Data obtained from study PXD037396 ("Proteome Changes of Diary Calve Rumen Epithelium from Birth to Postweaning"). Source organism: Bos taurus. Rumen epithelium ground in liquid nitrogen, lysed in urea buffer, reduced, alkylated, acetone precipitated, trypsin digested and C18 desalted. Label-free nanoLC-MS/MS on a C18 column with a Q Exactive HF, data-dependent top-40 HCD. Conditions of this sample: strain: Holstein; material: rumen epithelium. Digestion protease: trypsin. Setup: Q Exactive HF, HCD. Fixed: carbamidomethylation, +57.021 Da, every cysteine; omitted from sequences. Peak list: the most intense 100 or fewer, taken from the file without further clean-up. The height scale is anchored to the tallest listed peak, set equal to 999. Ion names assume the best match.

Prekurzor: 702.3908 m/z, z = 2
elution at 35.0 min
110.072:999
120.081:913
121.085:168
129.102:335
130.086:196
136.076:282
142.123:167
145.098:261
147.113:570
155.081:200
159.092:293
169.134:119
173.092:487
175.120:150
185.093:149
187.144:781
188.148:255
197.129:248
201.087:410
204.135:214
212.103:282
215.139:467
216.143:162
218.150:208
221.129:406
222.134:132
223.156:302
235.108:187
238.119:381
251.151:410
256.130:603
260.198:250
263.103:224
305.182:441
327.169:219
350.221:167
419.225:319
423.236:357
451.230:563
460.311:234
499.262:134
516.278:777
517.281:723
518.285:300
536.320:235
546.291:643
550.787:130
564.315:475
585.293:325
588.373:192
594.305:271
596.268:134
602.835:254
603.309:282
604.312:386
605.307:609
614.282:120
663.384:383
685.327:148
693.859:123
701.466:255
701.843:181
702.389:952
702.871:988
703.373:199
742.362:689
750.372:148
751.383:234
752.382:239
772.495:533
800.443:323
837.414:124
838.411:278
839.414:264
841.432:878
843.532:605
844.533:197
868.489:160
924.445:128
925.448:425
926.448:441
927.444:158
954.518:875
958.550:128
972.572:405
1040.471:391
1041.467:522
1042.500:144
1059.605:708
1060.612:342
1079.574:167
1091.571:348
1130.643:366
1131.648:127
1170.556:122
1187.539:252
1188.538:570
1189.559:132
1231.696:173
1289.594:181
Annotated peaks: y1 at 147.113, y2 at 260.198, y4 at 460.311, y5 at 588.373, y7 at 772.495, y8 at 843.532, y9 at 972.572, y10 at 1059.605, y11 at 1130.643, y12 at 1231.696, b2 at 173.092, y1-H2O at 129.102, y1-NH3 at 130.086, b2-H2O at 155.081, b3-H2O at 256.130, b4-H2O at 327.169, b7-H2O at 614.282, a2 at 145.098, p²⁺ at 702.389, y8 M+1 at 844.533, y10 M+1 at 1060.612, y11 M+1 at 1131.648
First choice: ATTASEAALQTVIK (very strong, 99%)
Elemental formula: C60H106N16O22
Precursor mass error: +0.2 ppm
Explained intensity: 23%
Bond coverage: 10 of 13
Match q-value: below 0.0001
Taxon: Bos taurus
Residues whose order the peaks leave open: A1-T2, A8-L9, T11-V12